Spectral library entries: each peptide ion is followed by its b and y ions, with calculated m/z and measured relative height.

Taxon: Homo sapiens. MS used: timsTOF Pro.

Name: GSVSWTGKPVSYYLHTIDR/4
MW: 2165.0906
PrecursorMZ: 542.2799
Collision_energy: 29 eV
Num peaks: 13
403.230 57 y3
504.278 36 y4
584.293 46 y9(2+)
633.828 64 y10(2+)
641.337 46 y5
675.310 60 b7
682.354 77 y11(2+)
754.421 100 y6
900.457 69 b9
917.484 36 y7
918.476 25 y15(2+)
996.497 60 b18(2+)
1167.579 38 y9

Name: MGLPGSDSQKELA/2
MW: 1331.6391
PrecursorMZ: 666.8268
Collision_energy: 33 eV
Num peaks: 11
302.153 39 b3
399.206 65 b4
460.277 82 y4
543.260 50 b6
675.367 49 y6
790.394 17 y7
873.377 23 b9
877.426 60 y8
934.448 45 y9
1031.500 100 y10
1130.515 31 b11

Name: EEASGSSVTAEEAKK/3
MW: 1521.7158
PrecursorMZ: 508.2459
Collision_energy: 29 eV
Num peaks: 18
259.092 59 b2
275.208 40 y2
346.245 54 y3
438.245 44 y8(2+)
475.287 61 y4
525.277 46 y10(2+)
553.788 90 y11(2+)
561.215 49 b6
597.304 66 y12(2+)
604.330 72 y5
632.823 27 y13(2+)
648.247 25 b7
675.367 100 y6
776.415 41 y7
875.483 36 y8
962.515 22 y9
1049.547 27 y10
1106.569 40 y11

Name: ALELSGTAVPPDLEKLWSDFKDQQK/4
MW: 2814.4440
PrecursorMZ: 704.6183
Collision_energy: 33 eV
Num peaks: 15
314.171 65 b3
427.255 38 b4
514.287 38 b5
518.257 17 y4
646.352 30 y5
743.393 24 b8
776.394 40 y12(2+)
793.420 40 y6
908.447 10 y7
987.502 100 y16(2+)
995.479 5 y8
1037.036 35 y17(2+)
1072.555 39 y18(2+)
1181.559 28 y9
1294.643 18 y10

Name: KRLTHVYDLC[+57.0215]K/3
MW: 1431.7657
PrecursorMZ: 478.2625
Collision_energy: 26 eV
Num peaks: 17
307.143 36 y2
318.701 53 b5(2+)
368.235 70 b6(2+)
399.197 100 y6(2+)
420.228 40 y3
449.767 74 b7(2+)
499.335 62 b4
507.280 87 b8(2+)
535.254 31 y4
563.822 76 b9(2+)
574.792 54 y9(2+)
636.394 44 b5
643.837 59 b10(2+)
698.318 38 y5
735.462 29 b6
797.386 17 y6
1013.553 44 b8